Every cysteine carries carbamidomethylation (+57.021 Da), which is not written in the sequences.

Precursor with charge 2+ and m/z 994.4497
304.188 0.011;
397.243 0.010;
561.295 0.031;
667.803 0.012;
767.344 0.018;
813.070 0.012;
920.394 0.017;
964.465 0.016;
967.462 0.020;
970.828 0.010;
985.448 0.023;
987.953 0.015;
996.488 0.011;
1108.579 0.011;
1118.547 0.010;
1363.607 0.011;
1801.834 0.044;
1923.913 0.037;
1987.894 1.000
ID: ADFKVDEDTTVQVDM[+15.9949]MK (confidence 0.50) or ADFKVDEDTTVQVDMM[+15.9949]K (confidence 0.40)
The doubt is over which residue is modified.
Neutral mass: 1986.885 Da
Peak identities, assuming the first:
- 767.344: y6
- 967.462: y8 +TV
- 1801.834: y15
- 561.295: b5
- 920.394: b8 +DED
- 1363.607: y12-64
- 985.448: parent-18^2
- 1987.894: parent

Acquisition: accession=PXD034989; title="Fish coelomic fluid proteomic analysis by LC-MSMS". Cleaved with trypsin. Acquisition was done on timsTOF Pro.